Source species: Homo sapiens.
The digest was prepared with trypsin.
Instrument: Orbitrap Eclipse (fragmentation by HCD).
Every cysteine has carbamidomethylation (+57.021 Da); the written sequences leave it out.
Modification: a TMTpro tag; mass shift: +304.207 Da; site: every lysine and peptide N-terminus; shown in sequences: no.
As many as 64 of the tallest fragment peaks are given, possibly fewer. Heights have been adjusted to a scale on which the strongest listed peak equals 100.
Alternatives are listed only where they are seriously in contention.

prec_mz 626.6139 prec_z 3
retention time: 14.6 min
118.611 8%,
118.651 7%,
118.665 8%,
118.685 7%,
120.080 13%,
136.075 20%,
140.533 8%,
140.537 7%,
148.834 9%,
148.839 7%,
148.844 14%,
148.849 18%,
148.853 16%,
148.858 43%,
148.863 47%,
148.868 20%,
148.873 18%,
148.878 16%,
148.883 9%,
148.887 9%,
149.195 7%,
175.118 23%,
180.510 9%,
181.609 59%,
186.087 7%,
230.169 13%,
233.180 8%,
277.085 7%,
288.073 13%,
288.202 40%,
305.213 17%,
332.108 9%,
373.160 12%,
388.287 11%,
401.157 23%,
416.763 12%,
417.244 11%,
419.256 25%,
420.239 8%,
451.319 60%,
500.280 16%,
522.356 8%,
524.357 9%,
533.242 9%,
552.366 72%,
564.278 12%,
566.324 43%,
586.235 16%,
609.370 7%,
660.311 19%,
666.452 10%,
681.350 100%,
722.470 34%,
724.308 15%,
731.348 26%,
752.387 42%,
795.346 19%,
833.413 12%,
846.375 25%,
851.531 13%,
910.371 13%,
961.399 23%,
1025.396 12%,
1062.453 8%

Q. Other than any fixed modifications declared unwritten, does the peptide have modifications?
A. Yes, the following: oxidation on M11.

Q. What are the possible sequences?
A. GGFDATDDACM(ox)ELR
Confidence: confident, 99%
Other possibilities: none in contention

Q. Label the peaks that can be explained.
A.
175.118,y1
288.202,y2
417.244,y3
564.278,y4
724.308,y5
795.346,y6
910.371,y7
1025.396,y8
419.256,b2
566.324,b3
681.350,b4
752.387,b5
500.280,y4-CH4SO
660.311,y5-CH4SO
731.348,y6-CH4SO
846.375,y7-CH4SO
961.399,y8-CH4SO
1062.453,y9-CH4SO
332.108,int. TDD
120.080,Imm-F
305.213,intact tag

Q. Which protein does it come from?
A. Bromodomain adjacent to zinc finger domain protein 1A (BAZ1A, Q9NRL2), residues 577 to 590.

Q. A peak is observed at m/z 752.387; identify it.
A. m/z 752.387 is identified as b5, representing the first 5 residues (GGFDA), charge 1+.

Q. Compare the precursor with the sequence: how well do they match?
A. The calculated m/z is 626.6158, so the error is -3.0 ppm.